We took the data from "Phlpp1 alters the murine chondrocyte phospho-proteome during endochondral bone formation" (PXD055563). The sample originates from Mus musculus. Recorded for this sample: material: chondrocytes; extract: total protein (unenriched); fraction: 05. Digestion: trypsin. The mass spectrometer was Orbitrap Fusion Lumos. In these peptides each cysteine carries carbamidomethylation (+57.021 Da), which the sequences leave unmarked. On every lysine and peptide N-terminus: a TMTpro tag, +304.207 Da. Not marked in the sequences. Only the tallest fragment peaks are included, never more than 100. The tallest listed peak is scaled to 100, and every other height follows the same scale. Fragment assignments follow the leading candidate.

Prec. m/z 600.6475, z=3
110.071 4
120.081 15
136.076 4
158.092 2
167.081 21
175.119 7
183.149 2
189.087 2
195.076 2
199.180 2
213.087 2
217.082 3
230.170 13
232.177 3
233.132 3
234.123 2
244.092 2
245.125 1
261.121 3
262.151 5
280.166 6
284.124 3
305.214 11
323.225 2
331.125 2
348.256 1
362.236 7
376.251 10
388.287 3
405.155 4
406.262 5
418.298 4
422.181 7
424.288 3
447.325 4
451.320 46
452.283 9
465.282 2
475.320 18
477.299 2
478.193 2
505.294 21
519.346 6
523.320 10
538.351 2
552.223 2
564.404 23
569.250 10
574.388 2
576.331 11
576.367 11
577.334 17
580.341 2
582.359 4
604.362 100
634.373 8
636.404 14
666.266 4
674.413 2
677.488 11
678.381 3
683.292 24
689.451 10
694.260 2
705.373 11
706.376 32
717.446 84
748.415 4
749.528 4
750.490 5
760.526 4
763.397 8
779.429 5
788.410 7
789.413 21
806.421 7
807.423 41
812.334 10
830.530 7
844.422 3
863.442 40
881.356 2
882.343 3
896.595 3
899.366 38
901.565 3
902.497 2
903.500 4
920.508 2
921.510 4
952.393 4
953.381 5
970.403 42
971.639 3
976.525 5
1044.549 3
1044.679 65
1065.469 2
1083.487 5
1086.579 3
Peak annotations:
  120.081 immonium F
  158.092 y1-NH3
  175.119 y1
  189.087 internal SE-CO
  217.082 internal SE
  244.092 internal EN
  245.125 y2-NH3
  262.151 y2
  305.214 whole tag
  331.125 internal SEN
  362.236 b1
  405.155 y3-NH3
  422.181 y3
  447.325 a2
  475.320 b2
  478.193 internal SENF
  552.223 y4-NH3
  569.250 y4
  576.367 a3
  604.362 b3
  666.266 y5-NH3
  683.292 y5
  689.451 a4
  717.446 b4
  812.334 y6
  830.530 b5
  881.356 y7-H2O
  882.343 y7-NH3
  899.366 y7
  901.565 b6
  952.393 y8-H2O
  953.381 y8-NH3
  970.403 y8
  1065.469 y9-H2O
  1083.487 y9
Candidate: GLELIASENFCSR
Certainty: 0.99
Molecular formula: C71[13C]7H127N19[15N]2O25S
Precursor mass error: -0.1 ppm
Share of listed intensity explained: 44%
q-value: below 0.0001
From protein: Serine hydroxymethyltransferase, mitochondrial (Shmt2, Q9CZN7)
Location: 70-82
Observed mass: 1798.921 Da
Order not shown by the fragments: none
Another precursor seems to contribute: TLDNDIM(ox)LIK (3+, m/z 600.69): y1 451.320, b2 519.346, y2 564.404, b3 634.373, y3 677.488, b4 748.415, b5 863.442, b6 976.525